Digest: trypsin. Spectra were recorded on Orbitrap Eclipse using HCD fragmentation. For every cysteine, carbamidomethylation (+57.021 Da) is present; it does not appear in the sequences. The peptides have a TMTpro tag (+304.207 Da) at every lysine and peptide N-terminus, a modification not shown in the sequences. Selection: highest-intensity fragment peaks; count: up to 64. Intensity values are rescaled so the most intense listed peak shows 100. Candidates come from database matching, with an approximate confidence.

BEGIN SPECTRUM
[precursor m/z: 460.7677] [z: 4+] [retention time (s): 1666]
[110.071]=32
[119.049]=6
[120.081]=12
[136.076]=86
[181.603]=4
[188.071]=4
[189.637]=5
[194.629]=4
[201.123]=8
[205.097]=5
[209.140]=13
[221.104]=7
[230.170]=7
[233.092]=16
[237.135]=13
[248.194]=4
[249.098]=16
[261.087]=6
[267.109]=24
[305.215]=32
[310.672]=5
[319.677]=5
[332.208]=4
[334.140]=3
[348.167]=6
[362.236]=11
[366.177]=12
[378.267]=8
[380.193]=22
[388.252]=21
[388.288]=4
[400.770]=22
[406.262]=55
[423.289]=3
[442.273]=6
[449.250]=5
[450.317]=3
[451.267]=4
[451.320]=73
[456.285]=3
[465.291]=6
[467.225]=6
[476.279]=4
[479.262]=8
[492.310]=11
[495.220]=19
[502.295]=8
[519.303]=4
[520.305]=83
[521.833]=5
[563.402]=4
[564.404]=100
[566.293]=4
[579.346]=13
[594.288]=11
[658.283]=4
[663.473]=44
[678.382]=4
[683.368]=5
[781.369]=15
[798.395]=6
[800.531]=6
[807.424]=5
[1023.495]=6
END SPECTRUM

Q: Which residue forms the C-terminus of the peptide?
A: K (lysine).

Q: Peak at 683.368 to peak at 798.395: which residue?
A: The spacing of 115.027 matches aspartate (D), whose residue mass is 115.027.

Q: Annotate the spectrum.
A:
- y1 +K, 451.32
- y2 +I, 564.40
- y3 +V, 663.47
- y4 +H, 800.53
- y4^2, 400.77
- y5^2 +E, 465.29
- y6^2 +I, 521.83
- y7^2 +D, 579.35
- b1 +T, 406.26
- b2 +N, 520.31
- b3 +Y, 683.37
- b4 +D, 798.40
- y5-H2O^2, 456.29
- b2-H2O, 502.30
- b4-NH3, 781.37
- b6-NH3, 1023.50
- a1, 378.27
- a2, 492.31
- internal HV-CO, 209.14
- internal HV, 237.14
- internal EH-H2O, 249.10
- internal EH, 267.11
- internal EHV-H2O, 348.17
- internal EHV, 366.18
- internal IEH, 380.19
- internal IEHV, 479.26
- internal DIEH, 495.22
- imm H, 110.07
- imm Y, 136.08
- cleaved tag, 305.22

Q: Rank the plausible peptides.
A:
1. TNYDIEHVIK, probability 99%

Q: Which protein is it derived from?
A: Annexin A6 (Anxa6, P14824), residues 570 to 579.

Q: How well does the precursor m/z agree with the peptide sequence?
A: Calculation gives m/z 460.7670, hence an error of +1.6 ppm.

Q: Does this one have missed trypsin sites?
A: Missed cleavages: none.

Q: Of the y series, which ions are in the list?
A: y1, y2, y3, y4, y5, y6 and y7.